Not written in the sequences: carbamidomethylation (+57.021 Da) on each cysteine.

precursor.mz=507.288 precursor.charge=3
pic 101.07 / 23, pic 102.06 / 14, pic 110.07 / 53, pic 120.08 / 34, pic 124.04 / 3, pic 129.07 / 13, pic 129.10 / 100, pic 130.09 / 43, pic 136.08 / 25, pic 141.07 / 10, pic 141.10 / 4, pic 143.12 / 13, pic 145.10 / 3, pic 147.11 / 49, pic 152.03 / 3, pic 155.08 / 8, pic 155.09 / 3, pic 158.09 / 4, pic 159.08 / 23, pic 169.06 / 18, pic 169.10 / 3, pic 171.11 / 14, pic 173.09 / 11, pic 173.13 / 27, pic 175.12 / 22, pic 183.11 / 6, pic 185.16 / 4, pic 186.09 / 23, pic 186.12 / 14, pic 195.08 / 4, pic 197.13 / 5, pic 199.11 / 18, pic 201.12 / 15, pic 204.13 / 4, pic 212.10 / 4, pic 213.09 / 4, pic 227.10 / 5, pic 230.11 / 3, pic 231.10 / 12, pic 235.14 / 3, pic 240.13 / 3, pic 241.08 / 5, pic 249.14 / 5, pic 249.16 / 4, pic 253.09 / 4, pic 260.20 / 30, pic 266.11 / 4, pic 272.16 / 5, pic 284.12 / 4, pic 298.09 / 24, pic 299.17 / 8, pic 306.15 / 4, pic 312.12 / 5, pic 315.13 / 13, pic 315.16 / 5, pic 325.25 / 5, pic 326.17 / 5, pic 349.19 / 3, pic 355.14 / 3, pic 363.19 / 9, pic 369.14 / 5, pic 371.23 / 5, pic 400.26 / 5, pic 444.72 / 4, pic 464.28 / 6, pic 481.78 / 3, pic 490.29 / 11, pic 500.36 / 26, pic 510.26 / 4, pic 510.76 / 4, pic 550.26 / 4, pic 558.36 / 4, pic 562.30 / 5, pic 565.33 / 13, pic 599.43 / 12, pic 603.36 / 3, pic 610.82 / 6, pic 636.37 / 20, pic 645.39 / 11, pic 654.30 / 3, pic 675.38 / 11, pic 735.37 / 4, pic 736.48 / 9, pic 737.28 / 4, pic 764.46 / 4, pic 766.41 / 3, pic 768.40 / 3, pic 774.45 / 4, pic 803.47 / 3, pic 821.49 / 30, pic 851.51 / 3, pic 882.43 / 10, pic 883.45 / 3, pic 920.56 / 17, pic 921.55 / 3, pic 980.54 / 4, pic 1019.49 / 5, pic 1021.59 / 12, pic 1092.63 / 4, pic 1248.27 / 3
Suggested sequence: LGQEATVGKATGFLK (prob. 99%)
Molecular formula: C68H114N18O21 | Calculated monoisotopic mass: 1518.8406 Da | Share of listed intensity explained: 44% | From protein: ATP-citrate synthase (ACLY, P53396) | Location: 89-103
Identified fragments: 101.07 immonium Q, 102.06 immonium E, 120.08 immonium F, 129.10 y1-18, 130.09 y1-17, 143.12 a2, 147.11 y1, 171.11 b2, 204.13 y3^2+, 212.10 int. ATG-18, 230.11 int. ATG, 260.20 y2, 272.16 int. ATV, 299.17 b3, 306.15 int. TGF, 315.13 int. GQE, 464.28 y4, 565.33 y5, 636.37 y6, 675.38 y13^2+, 764.46 y7, 803.47 y8-18, 821.49 y8, 920.56 y9, 1021.59 y10, 1092.63 y11

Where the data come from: Sample organism: Homo sapiens. Conditions of this sample: material: peripheral blood mononuclear cells; treatment: inflammatory stimulation; extract: cytoplasmic protein fraction; method: Q Exactive, shotgun LC-MS/MS. Enzyme used for proteolysis: trypsin. Frag. method: HCD.